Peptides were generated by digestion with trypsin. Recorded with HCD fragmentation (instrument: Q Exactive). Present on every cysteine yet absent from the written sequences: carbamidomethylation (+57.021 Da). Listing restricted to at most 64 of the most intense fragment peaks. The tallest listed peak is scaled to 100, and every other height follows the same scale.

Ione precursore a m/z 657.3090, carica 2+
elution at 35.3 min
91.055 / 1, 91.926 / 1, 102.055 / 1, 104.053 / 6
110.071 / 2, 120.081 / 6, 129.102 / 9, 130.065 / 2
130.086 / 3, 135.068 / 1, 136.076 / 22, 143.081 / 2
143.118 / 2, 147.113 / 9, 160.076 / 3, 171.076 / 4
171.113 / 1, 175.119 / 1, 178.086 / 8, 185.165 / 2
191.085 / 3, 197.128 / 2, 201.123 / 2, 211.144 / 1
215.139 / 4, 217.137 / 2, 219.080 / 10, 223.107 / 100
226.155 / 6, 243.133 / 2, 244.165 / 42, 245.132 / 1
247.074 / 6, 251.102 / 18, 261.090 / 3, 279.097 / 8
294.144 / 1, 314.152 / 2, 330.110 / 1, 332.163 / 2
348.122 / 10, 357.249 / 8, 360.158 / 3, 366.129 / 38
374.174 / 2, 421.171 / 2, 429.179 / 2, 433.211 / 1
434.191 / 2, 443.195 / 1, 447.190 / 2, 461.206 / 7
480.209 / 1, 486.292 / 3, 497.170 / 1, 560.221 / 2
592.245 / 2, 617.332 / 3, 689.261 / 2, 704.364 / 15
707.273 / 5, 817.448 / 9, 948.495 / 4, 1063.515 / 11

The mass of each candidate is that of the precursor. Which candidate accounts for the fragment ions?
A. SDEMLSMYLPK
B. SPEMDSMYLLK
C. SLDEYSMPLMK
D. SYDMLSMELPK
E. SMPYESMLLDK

D, peptide SYDMLSMELPK. The number of matched b and y ions is 3 for A, 1 for B, 2 for C, 12 for D and 2 for E.

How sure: 0.99
Identified fragments:
m/z 147.113: y1
m/z 244.165: y2
m/z 357.249: y3
m/z 486.292: y4
m/z 617.332: y5
m/z 704.364: y6
m/z 817.448: y7
m/z 948.495: y8
m/z 1063.515: y9
m/z 251.102: b2
m/z 366.129: b3
m/z 497.170: b4
m/z 129.102: y1-H2O
m/z 130.086: y1-NH3
m/z 226.155: y2-H2O
m/z 348.122: b3-H2O
m/z 592.245: b5-H2O
m/z 223.107: a2
m/z 191.085: int SM-CO
m/z 201.123: int LS
m/z 211.144: int LP
m/z 215.139: int EL-CO
m/z 217.137: int ML-CO
m/z 219.080: int SM
m/z 243.133: int EL
m/z 245.132: int ML
m/z 247.074: int DM
m/z 261.090: int ME
m/z 279.097: int YD
m/z 314.152: int MLS-H2O
m/z 332.163: int MLS
m/z 360.158: int DML
m/z 374.174: int MEL
m/z 447.190: int DMLS
m/z 461.206: int LSME
m/z 102.055: immonium E
m/z 104.053: immonium M
m/z 136.076: immonium Y